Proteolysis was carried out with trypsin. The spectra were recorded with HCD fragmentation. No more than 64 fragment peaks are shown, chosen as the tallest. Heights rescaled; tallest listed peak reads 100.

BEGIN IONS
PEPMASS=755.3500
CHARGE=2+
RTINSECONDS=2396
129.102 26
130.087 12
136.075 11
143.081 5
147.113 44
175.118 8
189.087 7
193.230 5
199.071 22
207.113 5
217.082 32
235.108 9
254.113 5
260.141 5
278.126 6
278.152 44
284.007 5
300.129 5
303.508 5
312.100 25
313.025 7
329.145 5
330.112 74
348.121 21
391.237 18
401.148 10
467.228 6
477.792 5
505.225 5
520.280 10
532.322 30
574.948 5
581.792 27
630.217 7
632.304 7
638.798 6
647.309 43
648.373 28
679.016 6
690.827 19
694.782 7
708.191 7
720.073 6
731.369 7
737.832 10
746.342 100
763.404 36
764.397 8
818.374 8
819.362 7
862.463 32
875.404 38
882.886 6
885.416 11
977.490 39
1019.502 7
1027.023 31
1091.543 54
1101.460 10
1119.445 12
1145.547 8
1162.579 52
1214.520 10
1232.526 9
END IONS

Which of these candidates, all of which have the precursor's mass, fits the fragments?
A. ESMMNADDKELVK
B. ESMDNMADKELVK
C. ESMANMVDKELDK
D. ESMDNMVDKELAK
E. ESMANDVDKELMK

The answer is E. A count of matched b and y ions gives 7 for A, 7 for B, 9 for C, 7 for D and 17 for E.

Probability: 99%
Labelled peaks: 746.342 p-H2O 2+ | 330.112 b3-H2O | 1091.543 y9 | 1162.579 y10 | 278.152 y2 | 147.113 y1 | 647.309 y11 2+ | 977.490 y8 | 763.404 y6 | 217.082 b2 | 862.463 y7 | 648.373 y5 | 581.792 y10 2+ | 129.102 y1-H2O | 199.071 b2-H2O | 348.121 b3 | 690.827 y12 2+ | 391.237 y3 | 1119.445 b10 | 130.087 y1-NH3 | 401.148 b4-H2O | 1214.520 b11-H2O | 1101.460 b10-H2O | 520.280 y4 | 1232.526 b11 | 1145.547 y10-NH3 | 630.217 b6-H2O | 189.087 a2 | 638.798 y11-NH3 2+ | 329.145 int NDV | 260.141 y2-H2O